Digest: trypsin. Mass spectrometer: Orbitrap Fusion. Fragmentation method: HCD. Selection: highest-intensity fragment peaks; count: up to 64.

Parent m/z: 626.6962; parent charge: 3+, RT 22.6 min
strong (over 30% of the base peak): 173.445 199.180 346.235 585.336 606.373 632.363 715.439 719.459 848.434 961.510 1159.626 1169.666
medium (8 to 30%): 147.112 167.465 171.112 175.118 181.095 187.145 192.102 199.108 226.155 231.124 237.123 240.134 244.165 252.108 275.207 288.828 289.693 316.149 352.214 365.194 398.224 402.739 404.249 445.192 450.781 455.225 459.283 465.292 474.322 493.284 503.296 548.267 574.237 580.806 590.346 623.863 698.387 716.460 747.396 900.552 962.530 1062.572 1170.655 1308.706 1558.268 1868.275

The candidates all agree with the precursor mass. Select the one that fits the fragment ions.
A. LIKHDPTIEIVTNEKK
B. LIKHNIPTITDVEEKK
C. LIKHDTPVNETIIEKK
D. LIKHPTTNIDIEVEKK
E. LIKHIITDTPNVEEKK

The answer is B, LIKHNIPTITDVEEKK.

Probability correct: 99%
Fragment annotation: 147.112 = y1, 199.180 = a2, 275.207 = y2, 316.149 = int TDV, 365.194 = y6-H2O++, 404.249 = y3, 445.192 = int TDVE, 459.283 = b8++, 474.322 = b4-H2O, 606.373 = b5, 623.863 = b11++, 632.363 = y5, 719.459 = b6, 747.396 = y6, 848.434 = y7, 961.510 = y8, 1062.572 = y9, 1159.626 = y10